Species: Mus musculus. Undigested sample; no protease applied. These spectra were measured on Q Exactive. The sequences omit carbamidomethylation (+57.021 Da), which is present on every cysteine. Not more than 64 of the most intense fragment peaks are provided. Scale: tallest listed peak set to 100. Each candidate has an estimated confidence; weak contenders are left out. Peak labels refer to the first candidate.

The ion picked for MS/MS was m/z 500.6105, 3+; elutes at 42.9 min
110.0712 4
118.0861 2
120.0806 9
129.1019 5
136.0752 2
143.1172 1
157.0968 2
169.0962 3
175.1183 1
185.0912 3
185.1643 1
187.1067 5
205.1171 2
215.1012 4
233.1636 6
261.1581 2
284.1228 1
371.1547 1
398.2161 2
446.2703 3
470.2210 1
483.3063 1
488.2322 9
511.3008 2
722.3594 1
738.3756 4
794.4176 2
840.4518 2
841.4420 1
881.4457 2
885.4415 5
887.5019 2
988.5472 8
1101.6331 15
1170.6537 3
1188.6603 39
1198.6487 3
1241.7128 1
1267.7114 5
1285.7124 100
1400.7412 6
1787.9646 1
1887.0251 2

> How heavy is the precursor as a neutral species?
1498.810 Da; that is (m/z − 1.00728) times 3.

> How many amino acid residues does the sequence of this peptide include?
Length: 14 residues.

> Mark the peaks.
175.1183 y1, 446.2703 y4, 887.5019 y8, 988.5472 y9, 1101.6331 y10, 1188.6603 y11, 1285.7124 y12, 1400.7412 y13, 215.1012 b2, 1170.6537 y11-H2O, 1267.7114 y12-H2O, 187.1067 a2, 157.0968 int(PS-CO), 185.0912 int(PS)

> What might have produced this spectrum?
VDPSLTVRADITGR
Probability: 99%

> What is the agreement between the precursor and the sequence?
By calculation the m/z is 500.6107, which means an error of -0.5 ppm.

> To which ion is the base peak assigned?
The peak at m/z 1285.7124 is y12: the last 12 residues (PSLTVRADITGR), charge 1+.